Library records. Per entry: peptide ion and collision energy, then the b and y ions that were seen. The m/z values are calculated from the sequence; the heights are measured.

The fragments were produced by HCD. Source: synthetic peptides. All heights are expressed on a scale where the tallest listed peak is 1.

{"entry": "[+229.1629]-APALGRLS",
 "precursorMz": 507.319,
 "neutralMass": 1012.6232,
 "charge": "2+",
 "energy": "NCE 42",
 "mz": [106.050, 219.134, 301.207, 357.219, 375.235, 398.260, 432.257, 454.798, 469.297, 545.341, 582.381, 616.378, 639.403, 713.430],
 "intensity": [0.02, 0.15, 0.89, 0.05, 0.05, 1.00, 0.06, 0.09, 0.74, 0.08, 0.43, 0.09, 0.24, 1.00],
 "annotation": ["y1", "y2", "b1", "y7^2+", "y3", "b2", "y4", "b7^2+", "b3", "y5", "b4", "y6", "b5", "y7"]}

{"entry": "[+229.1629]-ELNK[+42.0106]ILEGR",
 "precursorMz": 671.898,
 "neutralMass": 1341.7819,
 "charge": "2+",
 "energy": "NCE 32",
 "mz": [175.119, 232.140, 359.213, 361.183, 378.726, 379.232, 435.268, 472.297, 474.267, 491.810, 586.340, 587.351, 756.445, 757.457, 869.529, 982.613, 984.584, 1111.656],
 "intensity": [0.24, 1.00, 0.38, 0.08, 0.22, 0.29, 0.05, 0.14, 0.08, 0.02, 0.10, 0.16, 0.28, 0.39, 0.18, 0.09, 0.12, 0.05],
 "annotation": ["y1", "y2", "b1", "y3", "b4^2+", "y6^2+", "b5^2+", "b2", "y4", "b6^2+", "b3", "y5", "b4", "y6", "b5", "b6", "y8", "b7"]}

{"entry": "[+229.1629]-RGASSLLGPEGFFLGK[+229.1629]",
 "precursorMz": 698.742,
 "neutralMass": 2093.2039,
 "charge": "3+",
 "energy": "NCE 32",
 "mz": [273.694, 344.701, 347.228, 376.276, 386.271, 401.243, 433.297, 457.785, 486.295, 534.822, 546.381, 562.321, 590.832, 599.343, 627.854, 647.374, 688.394, 693.450, 701.388, 774.922, 801.478, 831.464, 840.518, 859.975, 897.540, 914.562, 971.584, 1026.582, 1123.635, 1180.656, 1197.679, 1254.700, 1293.740, 1401.769, 1548.837],
 "intensity": [0.01, 0.03, 0.02, 0.11, 0.01, 0.11, 1.00, 0.20, 0.25, 0.05, 0.70, 0.14, 0.08, 0.40, 0.55, 0.02, 0.13, 0.61, 0.51, 0.38, 0.14, 0.15, 0.15, 0.03, 0.30, 0.23, 0.28, 0.06, 0.07, 0.09, 0.04, 0.06, 0.01, 0.04, 0.01],
 "annotation": ["y3^2+", "b5^2+", "y4^2+", "y1", "b1", "b6^2+", "y2", "b7^2+", "b8^2+", "b9^2+", "y3", "y8^2+", "y9^2+", "b10^2+", "b11^2+", "y10^2+", "b5", "y4", "b12^2+", "b13^2+", "b6", "b14^2+", "y5", "b15^2+", "y6", "b7", "b8", "y7", "y8", "y9", "b10", "b11", "y10", "b12", "b13"]}

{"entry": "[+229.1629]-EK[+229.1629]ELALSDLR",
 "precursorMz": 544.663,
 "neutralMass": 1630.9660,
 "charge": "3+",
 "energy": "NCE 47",
 "mz": [175.119, 288.203, 358.739, 359.213, 403.230, 423.260, 479.802, 515.321, 571.863, 615.379, 672.892, 674.383, 787.467, 845.513],
 "intensity": [0.41, 1.00, 0.02, 0.07, 0.01, 0.23, 0.15, 0.15, 0.03, 0.01, 0.04, 0.02, 0.02, 0.02],
 "annotation": ["y1", "y2", "b2^2+", "b1", "y3", "b3^2+", "b4^2+", "b5^2+", "b6^2+", "b7^2+", "b8^2+", "y6", "y7", "b3"]}

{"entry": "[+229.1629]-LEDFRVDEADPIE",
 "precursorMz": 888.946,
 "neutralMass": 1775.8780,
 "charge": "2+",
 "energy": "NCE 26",
 "mz": [343.254, 358.197, 472.297, 552.798, 587.324, 617.319, 652.838, 710.351, 758.878, 815.420, 1190.569, 1419.695],
 "intensity": [0.01, 0.07, 0.01, 0.07, 0.13, 0.02, 0.01, 1.00, 0.02, 0.09, 0.05, 0.02],
 "annotation": ["b1", "y3", "b2", "b7^2+", "b3", "b8^2+", "b9^2+", "b10^2+", "b11^2+", "b12^2+", "y10", "b10"]}

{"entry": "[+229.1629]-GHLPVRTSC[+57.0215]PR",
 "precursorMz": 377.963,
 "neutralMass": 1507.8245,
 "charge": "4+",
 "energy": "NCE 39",
 "mz": [175.119, 212.629, 272.172, 287.192, 324.840, 388.695, 424.251, 432.202, 438.229, 486.756, 519.234, 537.335, 543.298, 620.282],
 "intensity": [0.09, 0.16, 0.09, 0.44, 0.04, 0.07, 0.89, 0.03, 0.24, 1.00, 0.06, 0.03, 0.05, 0.15],
 "annotation": ["y1", "b2^2+", "y2", "b1", "y8^3+", "y6^2+", "b2", "y3", "y7^2+", "y8^2+", "y4", "b3", "y9^2+", "y5"]}

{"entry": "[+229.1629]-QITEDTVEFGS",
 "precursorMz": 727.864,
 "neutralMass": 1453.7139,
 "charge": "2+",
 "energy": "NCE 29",
 "mz": [106.050, 163.071, 310.140, 358.229, 439.182, 471.313, 572.361, 701.403, 816.430, 917.478, 1016.546, 1145.589, 1292.657],
 "intensity": [0.01, 0.06, 0.14, 0.02, 0.03, 0.06, 0.07, 0.11, 0.24, 0.61, 0.45, 1.00, 0.04],
 "annotation": ["y1", "y2", "y3", "b1", "y4", "b2", "b3", "b4", "b5", "b6", "b7", "b8", "b9"]}

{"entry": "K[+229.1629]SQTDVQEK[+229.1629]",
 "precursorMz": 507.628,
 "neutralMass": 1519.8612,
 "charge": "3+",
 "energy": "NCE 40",
 "mz": [376.276, 445.297, 505.318, 573.356, 633.377, 674.403, 732.445, 789.430],
 "intensity": [1.00, 0.51, 0.71, 0.38, 0.55, 0.06, 0.12, 0.63],
 "annotation": ["y1", "b2", "y2", "b3", "y3", "b4", "y4", "b5"]}

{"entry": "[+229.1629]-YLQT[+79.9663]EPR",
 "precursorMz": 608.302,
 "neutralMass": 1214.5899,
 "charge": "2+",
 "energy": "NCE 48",
 "mz": [175.119, 272.172, 393.234, 401.214, 506.318, 634.376],
 "intensity": [0.52, 1.00, 0.53, 0.07, 0.30, 0.10],
 "annotation": ["y1", "y2", "b1", "y3", "b2", "b3"]}